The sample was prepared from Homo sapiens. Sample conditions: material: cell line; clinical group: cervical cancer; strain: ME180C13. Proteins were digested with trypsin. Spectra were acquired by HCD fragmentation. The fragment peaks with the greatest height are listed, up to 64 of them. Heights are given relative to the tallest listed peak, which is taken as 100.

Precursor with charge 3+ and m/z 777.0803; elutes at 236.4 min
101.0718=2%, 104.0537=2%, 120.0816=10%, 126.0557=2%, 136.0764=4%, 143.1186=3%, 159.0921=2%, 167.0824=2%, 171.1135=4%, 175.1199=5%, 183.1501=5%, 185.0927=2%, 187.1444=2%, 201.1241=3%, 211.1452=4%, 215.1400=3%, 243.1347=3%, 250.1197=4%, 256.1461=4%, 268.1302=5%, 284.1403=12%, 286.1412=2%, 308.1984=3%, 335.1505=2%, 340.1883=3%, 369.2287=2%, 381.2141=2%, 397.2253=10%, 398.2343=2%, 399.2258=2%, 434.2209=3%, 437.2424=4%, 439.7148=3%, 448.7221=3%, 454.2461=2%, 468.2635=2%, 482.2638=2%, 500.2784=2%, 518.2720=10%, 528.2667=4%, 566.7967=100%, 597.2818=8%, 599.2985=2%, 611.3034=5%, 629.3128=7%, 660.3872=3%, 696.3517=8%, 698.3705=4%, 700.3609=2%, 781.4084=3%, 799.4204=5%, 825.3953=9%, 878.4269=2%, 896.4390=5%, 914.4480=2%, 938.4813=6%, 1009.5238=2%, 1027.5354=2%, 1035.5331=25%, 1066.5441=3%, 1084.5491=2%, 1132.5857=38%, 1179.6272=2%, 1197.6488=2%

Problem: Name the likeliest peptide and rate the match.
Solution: VAPWIMTPSTLPPLEVYVC[Carbamidomethyl]R
Chance of being right: 0.99

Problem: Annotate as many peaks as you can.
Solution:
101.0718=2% ?, 104.0537=2% immonium M, 120.0816=10% ?, 126.0557=2% ?, 136.0764=4% immonium Y, 143.1186=3% a2, 159.0921=2% immonium W, 167.0824=2% int. PS-H2O, 171.1135=4% b2, 175.1199=5% y1, 183.1501=5% int. LP-CO, 185.0927=2% int. PS, 187.1444=2% int. TL-CO, 201.1241=3% ?, 211.1452=4% int. LP, 215.1400=3% int. TL, 243.1347=3% int. LE, 250.1197=4% ?, 256.1461=4% int. PW-CO, 268.1302=5% int. TPS-H2O, 284.1403=12% int. PW, 286.1412=2% int. TPS, 308.1984=3% int. LPP, 335.1505=2% y2, 340.1883=3% int. PLE, 369.2287=2% ?, 381.2141=2% ?, 397.2253=10% int. PWI, 398.2343=2% ?, 399.2258=2% int. PSTL, 434.2209=3% y3, 437.2424=4% int. PPLE, 439.7148=3% ?, 448.7221=3% ?, 454.2461=2% b4, 468.2635=2% int. APWI, 482.2638=2% ?, 500.2784=2% ?, 518.2720=10% y8^2, 528.2667=4% int. PWIM, 566.7967=100% y9^2, 597.2818=8% y4, 599.2985=2% ?, 611.3034=5% ?, 629.3128=7% int. PWIMT, 660.3872=3% ?, 696.3517=8% y5, 698.3705=4% b6, 700.3609=2% ?, 781.4084=3% b7-H2O, 799.4204=5% b7, 825.3953=9% y6, 878.4269=2% ?, 896.4390=5% ?, 914.4480=2% ?, 938.4813=6% y7, 1009.5238=2% ?, 1027.5354=2% ?, 1035.5331=25% y8, 1066.5441=3% b10-H2O, 1084.5491=2% b10, 1132.5857=38% y9, 1179.6272=2% b11-H2O, 1197.6488=2% b11